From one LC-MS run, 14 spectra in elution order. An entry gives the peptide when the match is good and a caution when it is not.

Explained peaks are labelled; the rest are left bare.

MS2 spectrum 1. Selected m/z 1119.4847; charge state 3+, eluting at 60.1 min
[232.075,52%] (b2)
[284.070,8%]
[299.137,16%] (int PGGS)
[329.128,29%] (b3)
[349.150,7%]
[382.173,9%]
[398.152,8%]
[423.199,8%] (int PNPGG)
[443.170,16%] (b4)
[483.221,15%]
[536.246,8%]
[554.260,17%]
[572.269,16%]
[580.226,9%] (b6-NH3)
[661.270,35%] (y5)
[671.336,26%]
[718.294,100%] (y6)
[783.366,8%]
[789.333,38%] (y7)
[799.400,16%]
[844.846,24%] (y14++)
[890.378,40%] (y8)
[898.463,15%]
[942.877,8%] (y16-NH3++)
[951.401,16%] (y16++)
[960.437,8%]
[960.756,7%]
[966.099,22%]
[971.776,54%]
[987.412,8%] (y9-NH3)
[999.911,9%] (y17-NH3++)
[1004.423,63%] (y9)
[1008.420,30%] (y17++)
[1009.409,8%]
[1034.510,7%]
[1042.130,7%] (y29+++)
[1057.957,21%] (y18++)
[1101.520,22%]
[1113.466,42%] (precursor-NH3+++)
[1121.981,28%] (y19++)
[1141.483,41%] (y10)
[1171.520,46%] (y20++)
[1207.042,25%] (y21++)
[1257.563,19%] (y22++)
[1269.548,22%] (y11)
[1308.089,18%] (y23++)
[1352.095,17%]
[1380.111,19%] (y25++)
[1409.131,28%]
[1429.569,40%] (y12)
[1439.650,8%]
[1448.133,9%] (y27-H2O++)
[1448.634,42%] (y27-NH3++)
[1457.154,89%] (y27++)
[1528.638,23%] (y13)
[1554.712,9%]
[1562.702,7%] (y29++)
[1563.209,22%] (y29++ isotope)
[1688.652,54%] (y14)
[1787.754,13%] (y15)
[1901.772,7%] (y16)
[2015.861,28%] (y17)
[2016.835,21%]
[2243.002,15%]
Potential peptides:
1. C(cam)APNPGGSTTAVQVNNVC(cam)VC(cam)QHNTAGPNC(cam)DR with an M+1 precursor: confident

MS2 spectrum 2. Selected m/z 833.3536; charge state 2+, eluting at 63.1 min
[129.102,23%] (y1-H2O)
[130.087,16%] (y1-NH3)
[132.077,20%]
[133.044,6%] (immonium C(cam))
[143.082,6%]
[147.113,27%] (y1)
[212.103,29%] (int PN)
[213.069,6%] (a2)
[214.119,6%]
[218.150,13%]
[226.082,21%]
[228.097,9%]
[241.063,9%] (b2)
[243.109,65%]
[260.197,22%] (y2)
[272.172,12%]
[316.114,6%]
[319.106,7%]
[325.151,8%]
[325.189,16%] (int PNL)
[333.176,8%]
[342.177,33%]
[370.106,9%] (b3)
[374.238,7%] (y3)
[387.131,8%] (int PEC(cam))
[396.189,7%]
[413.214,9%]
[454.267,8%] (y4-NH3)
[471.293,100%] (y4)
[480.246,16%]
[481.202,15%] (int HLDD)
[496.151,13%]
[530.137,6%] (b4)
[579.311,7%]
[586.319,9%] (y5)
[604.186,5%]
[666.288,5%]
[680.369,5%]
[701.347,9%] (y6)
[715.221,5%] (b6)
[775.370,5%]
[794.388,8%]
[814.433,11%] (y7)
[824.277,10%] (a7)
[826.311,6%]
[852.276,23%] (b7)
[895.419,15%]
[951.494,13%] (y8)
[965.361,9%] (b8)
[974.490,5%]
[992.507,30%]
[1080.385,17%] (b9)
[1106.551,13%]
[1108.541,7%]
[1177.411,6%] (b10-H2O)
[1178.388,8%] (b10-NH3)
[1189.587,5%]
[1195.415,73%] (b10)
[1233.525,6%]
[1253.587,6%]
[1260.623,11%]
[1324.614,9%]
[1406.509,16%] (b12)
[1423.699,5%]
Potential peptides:
1. C(pyrocam)PEC(cam)GQHLDDPNLK: likely

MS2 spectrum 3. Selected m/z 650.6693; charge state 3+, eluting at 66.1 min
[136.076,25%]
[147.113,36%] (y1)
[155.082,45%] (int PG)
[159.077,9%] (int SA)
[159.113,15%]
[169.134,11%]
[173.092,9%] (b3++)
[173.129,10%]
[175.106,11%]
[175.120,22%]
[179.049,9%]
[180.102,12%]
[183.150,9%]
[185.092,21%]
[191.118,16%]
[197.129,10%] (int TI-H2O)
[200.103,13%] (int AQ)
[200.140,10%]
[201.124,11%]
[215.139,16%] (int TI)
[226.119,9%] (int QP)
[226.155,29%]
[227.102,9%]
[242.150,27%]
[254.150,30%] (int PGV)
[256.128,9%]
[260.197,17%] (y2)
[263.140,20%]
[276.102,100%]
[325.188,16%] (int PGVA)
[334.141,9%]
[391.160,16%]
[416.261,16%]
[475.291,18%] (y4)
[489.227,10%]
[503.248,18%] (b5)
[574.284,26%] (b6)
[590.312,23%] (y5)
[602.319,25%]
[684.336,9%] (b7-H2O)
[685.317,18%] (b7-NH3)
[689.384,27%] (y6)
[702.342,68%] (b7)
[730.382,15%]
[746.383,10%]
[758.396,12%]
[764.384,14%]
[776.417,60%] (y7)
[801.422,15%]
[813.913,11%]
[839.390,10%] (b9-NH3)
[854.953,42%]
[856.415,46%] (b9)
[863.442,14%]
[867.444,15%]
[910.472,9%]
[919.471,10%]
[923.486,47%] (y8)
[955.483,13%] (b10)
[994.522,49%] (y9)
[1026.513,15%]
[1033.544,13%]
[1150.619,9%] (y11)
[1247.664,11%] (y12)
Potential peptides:
1. KESSAAQPGVAFSVDNTIK with an M+1 precursor: confident

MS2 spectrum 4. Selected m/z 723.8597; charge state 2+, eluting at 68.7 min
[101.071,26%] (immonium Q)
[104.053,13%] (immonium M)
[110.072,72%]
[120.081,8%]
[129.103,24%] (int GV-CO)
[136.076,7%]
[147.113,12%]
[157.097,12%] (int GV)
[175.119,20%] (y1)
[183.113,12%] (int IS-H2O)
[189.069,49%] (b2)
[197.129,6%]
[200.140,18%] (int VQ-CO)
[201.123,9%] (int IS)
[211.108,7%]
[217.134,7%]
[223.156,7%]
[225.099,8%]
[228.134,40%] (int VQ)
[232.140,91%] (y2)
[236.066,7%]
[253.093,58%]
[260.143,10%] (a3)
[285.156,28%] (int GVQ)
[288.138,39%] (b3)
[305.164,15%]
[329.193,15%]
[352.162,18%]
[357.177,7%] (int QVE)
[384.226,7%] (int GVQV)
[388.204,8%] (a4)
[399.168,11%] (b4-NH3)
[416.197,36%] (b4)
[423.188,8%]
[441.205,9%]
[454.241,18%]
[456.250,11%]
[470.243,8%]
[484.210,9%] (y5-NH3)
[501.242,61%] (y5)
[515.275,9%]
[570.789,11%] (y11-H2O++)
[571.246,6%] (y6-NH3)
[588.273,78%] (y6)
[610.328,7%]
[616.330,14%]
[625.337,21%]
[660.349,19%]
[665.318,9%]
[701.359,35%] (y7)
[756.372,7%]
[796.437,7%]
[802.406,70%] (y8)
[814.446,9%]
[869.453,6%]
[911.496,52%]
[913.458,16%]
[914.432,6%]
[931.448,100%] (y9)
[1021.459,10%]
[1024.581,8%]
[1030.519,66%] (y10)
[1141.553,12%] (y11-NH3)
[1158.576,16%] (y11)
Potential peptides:
1. MGVQVETISPGDGR with an M+1 precursor: confident

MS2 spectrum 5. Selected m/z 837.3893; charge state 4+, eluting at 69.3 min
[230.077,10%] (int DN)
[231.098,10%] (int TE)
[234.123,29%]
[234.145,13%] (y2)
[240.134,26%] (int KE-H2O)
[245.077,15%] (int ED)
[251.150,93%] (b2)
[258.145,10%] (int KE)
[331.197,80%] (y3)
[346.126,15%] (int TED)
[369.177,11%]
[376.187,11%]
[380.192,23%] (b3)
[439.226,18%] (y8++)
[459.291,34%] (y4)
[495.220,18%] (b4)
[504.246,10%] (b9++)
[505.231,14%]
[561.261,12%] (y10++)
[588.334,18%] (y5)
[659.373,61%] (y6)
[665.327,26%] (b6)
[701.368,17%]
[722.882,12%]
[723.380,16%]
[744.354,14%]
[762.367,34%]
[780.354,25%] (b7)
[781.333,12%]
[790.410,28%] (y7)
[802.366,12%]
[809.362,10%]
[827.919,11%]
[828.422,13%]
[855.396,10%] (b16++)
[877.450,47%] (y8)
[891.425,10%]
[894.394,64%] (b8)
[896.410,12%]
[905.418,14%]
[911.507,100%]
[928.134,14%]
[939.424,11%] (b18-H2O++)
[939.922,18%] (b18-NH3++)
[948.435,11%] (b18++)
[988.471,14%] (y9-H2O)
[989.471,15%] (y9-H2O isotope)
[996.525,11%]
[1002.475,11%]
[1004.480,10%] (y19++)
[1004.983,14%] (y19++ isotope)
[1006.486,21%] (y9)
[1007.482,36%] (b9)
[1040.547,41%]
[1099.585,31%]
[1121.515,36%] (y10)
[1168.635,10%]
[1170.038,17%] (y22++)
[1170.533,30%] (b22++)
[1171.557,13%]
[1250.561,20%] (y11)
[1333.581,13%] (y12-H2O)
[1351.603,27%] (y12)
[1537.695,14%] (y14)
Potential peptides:
1. LHEDGIDNLSEDGKEGVSVTEDESMAEKPSK with an M+1 precursor: confident

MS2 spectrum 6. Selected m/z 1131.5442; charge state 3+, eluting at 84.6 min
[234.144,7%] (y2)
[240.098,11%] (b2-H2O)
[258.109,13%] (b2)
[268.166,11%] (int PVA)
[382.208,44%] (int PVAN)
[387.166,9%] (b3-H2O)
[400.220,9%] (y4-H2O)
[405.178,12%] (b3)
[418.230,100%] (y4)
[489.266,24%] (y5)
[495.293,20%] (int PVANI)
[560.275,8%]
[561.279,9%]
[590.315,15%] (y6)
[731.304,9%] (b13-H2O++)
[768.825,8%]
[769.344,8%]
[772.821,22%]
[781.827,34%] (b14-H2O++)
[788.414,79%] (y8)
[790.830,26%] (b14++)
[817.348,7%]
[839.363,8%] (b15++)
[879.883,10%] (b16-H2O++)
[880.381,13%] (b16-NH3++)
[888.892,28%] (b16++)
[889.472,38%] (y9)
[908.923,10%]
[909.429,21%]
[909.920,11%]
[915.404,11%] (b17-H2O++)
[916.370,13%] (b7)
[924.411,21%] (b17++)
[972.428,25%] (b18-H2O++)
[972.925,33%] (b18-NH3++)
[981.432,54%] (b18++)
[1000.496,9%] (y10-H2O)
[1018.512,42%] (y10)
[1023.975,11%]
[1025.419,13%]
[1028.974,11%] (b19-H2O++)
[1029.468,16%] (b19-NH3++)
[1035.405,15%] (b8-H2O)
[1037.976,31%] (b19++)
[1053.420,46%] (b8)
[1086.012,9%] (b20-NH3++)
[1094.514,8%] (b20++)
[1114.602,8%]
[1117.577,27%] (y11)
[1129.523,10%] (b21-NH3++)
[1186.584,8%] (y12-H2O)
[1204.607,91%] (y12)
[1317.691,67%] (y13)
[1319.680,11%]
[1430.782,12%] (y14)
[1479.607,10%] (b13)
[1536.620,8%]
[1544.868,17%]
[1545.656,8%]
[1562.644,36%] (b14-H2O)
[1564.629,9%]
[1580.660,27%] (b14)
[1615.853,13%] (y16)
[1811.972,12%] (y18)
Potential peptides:
1. EQFMENHHPGNSATPVANIISVETPTTAPSSK with an M+1 precursor: confident

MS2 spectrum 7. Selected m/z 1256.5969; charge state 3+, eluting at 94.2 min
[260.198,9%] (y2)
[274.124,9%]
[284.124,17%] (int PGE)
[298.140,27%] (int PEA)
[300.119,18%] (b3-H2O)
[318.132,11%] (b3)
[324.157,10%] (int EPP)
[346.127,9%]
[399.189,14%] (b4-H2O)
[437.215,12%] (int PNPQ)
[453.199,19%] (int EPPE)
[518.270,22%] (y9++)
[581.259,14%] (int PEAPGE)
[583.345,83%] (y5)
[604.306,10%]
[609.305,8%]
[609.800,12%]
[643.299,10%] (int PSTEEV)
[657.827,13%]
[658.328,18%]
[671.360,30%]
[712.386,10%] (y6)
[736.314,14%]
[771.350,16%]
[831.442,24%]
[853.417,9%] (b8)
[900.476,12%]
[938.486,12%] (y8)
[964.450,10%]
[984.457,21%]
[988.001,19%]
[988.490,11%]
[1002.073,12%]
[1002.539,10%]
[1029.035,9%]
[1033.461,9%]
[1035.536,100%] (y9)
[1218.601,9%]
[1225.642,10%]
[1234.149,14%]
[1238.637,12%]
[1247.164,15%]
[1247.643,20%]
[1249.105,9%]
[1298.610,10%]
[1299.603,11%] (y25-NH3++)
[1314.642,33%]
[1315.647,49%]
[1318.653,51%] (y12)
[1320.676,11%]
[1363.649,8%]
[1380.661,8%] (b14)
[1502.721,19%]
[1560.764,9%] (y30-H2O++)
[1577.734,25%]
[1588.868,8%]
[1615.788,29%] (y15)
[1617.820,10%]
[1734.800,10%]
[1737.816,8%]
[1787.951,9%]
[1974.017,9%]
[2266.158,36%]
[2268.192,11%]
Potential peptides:
1. TDTVPNPQPNSGTAPSTEEVQPEAPGEPPEEPPELK with an M+2 precursor: probable

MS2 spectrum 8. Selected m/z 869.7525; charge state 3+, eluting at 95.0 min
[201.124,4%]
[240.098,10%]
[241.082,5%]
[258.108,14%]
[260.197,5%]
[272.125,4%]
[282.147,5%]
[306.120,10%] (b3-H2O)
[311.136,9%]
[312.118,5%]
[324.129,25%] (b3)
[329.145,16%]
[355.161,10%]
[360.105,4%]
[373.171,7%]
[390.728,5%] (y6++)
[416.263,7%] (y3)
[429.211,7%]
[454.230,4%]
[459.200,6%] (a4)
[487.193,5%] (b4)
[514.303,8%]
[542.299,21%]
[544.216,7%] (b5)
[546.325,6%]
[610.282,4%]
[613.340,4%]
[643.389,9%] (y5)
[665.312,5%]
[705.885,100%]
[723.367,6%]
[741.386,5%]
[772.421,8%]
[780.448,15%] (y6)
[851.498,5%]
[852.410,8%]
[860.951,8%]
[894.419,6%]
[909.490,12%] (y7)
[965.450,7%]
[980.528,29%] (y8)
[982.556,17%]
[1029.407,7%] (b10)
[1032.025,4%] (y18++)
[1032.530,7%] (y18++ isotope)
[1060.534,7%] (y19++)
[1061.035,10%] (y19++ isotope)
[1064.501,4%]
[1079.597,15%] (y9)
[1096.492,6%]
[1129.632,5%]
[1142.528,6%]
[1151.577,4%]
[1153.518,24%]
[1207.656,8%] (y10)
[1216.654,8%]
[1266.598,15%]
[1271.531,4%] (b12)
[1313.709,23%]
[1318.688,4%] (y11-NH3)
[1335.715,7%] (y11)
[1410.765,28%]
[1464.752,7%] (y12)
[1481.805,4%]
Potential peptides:
1. EGHYGPGMAELEQQVAEHNILQR with an M+1 precursor: confident

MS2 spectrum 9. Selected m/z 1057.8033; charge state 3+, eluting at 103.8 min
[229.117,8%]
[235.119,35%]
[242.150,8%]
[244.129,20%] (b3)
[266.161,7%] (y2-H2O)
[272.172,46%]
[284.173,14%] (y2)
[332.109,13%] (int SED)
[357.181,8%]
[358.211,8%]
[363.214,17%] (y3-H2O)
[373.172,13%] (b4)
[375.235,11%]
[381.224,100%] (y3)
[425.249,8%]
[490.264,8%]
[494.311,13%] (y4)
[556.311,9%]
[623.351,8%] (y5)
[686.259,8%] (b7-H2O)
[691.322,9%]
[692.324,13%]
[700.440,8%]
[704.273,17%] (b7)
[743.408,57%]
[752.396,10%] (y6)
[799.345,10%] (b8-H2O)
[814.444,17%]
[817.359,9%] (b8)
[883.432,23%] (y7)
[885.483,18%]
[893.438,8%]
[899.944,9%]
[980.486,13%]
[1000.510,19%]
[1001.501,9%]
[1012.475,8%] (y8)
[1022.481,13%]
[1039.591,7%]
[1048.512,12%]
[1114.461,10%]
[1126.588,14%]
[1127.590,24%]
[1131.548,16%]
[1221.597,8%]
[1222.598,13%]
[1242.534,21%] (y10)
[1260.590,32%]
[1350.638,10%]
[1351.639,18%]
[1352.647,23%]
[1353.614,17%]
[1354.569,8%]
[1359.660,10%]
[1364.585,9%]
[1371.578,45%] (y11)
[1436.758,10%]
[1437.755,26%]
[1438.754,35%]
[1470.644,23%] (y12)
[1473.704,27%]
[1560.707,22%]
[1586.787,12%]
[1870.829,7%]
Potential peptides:
1. TAAESEDILANANGDDLVEDDEMEEIPHK with an M+1 precursor: possible
2. TAAESEDILANAN(deam)GDDLVEDDEMEEIPHK: unlikely
3. TAAESEDILAN(deam)ANGDDLVEDDEMEEIPHK: unlikely

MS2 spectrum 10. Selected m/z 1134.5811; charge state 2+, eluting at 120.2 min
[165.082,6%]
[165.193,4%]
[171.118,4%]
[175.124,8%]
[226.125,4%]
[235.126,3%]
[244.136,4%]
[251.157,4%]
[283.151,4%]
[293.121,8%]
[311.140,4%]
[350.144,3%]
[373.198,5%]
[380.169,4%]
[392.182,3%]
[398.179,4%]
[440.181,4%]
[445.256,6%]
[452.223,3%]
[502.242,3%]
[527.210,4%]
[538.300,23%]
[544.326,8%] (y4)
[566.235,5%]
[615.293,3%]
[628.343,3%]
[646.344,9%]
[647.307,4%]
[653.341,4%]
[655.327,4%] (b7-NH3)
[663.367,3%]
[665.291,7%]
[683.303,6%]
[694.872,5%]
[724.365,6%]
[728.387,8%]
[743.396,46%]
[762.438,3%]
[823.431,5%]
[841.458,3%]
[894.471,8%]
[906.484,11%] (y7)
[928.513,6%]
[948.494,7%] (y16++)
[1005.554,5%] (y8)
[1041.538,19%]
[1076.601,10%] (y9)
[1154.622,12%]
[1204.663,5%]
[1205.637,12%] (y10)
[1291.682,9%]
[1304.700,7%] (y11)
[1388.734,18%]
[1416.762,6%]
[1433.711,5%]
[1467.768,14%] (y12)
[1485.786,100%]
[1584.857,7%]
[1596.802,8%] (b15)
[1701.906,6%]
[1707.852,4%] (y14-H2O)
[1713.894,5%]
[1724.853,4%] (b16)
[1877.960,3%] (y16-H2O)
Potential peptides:
1. AVTTGLQ(deam)EYVEAVSFQHFIK: likely
Another precursor seems to contribute: GVSFYEVPPHLFAVADTVYR/2 at m/z 1134.08, with 538.300 is y4; 683.303 is b6; 724.365 is y6; 823.431 is y7; 894.471 is y8; 1041.538 is y9; 1154.622 is y10; 1291.682 is y11; 1388.734 is y12; 1485.786 is y13; 1584.857 is y14; 1713.894 is y15

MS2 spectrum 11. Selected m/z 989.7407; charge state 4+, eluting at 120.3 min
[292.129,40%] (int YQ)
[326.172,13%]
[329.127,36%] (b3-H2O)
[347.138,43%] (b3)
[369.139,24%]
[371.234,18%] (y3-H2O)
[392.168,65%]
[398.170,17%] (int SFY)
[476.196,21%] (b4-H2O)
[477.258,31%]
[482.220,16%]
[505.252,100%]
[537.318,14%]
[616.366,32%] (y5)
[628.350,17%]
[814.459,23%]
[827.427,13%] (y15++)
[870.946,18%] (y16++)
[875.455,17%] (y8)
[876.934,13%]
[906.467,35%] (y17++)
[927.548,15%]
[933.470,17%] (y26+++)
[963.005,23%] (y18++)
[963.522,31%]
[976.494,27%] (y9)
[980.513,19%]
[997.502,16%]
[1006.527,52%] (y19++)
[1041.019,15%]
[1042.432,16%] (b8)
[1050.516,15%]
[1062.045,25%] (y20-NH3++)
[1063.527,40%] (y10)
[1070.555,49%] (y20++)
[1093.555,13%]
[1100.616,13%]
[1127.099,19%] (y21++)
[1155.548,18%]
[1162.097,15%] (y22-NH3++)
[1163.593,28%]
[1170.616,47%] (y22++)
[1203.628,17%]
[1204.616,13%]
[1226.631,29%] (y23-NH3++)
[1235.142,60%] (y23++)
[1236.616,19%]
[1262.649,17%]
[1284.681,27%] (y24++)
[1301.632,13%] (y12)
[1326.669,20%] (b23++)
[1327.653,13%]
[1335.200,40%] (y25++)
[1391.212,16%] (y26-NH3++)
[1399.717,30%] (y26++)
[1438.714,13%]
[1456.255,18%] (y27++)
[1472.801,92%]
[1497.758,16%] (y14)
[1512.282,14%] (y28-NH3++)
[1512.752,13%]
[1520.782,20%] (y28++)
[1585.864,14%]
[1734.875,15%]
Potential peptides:
1. MQSFYQQELETVESLQSLASRPVTHSTGSDQVELK with an M+3 precursor: confident

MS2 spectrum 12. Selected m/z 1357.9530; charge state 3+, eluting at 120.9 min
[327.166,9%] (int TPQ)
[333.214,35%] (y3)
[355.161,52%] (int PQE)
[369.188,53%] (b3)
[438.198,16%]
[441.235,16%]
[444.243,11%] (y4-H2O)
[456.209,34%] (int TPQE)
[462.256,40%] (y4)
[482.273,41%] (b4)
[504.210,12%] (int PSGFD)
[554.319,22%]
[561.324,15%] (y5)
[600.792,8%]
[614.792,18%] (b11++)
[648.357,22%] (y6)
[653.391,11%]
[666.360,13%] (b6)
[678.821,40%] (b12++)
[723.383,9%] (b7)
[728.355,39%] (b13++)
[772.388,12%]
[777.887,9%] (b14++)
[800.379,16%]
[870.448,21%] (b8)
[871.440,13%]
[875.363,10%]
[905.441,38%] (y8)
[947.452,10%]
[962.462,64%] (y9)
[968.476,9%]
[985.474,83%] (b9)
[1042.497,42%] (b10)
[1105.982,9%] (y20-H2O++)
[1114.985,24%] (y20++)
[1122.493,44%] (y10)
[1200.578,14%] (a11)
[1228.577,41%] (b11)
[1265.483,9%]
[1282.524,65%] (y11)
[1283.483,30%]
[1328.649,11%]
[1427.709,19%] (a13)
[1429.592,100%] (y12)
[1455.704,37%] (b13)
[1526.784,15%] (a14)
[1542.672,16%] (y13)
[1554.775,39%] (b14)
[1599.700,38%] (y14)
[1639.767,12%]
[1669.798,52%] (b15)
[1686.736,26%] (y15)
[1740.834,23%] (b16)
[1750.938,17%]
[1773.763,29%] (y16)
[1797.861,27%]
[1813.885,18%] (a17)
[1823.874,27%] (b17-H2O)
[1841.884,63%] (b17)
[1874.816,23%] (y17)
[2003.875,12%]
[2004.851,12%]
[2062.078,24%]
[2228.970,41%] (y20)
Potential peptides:
1. RPDLPSGFDGWQVVDATPQETSSGIFC(cam)C(cam)GPC(cam)SVESVK with an M+2 precursor: confident

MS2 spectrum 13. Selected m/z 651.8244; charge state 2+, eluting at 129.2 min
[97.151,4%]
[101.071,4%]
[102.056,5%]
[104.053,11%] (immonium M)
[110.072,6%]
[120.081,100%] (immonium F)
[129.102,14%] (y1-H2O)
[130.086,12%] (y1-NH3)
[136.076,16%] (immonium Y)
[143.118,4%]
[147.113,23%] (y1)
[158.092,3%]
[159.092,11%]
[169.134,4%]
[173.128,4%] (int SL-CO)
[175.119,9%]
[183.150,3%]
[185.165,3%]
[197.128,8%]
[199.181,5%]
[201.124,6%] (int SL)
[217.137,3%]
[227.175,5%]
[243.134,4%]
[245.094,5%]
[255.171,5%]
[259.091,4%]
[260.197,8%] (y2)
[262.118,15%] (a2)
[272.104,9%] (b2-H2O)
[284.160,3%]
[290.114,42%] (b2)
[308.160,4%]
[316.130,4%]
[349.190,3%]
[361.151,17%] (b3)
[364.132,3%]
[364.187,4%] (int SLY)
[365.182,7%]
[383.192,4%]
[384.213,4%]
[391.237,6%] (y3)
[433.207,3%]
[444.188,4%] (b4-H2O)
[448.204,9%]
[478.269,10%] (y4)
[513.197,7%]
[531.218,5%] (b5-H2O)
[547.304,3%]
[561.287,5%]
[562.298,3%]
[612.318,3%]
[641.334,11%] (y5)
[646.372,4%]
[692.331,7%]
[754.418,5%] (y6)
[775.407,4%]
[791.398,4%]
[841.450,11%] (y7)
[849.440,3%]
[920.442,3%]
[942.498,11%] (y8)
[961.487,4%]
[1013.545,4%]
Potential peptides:
1. (fo)-NFATSLYSMIK: probable

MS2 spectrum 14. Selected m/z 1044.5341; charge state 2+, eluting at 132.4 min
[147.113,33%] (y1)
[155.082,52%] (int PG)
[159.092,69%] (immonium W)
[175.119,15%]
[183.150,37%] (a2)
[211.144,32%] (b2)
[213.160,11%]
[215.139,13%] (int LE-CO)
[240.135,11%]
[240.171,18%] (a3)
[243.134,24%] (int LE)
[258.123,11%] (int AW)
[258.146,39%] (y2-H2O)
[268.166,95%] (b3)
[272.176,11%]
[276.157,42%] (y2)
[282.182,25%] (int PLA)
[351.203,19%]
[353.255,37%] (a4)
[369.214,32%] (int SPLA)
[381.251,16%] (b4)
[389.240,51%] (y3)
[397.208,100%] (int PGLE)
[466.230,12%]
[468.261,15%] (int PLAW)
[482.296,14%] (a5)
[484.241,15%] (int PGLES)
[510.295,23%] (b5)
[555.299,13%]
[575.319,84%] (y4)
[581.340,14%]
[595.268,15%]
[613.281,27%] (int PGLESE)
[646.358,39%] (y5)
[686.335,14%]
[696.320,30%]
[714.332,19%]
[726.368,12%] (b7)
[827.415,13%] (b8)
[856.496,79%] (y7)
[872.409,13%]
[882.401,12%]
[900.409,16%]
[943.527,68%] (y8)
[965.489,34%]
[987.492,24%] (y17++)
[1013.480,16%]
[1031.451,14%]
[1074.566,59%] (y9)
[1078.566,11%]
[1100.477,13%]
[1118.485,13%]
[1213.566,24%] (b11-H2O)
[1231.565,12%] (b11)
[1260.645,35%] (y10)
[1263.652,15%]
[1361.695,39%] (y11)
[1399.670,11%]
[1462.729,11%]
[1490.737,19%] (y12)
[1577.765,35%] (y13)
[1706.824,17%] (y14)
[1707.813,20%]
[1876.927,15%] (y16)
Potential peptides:
1. IPGLESETWMSPLAWLEK with an M+1 precursor: confident

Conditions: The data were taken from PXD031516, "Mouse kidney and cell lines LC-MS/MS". The sample was taken from Mus musculus. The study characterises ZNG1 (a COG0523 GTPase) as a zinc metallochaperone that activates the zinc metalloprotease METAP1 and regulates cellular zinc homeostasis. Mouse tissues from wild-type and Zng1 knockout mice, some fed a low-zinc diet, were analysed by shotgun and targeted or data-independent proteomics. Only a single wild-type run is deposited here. Conditions of this sample: genotype: wild type. Digest: trypsin. The spectra were recorded with HCD fragmentation.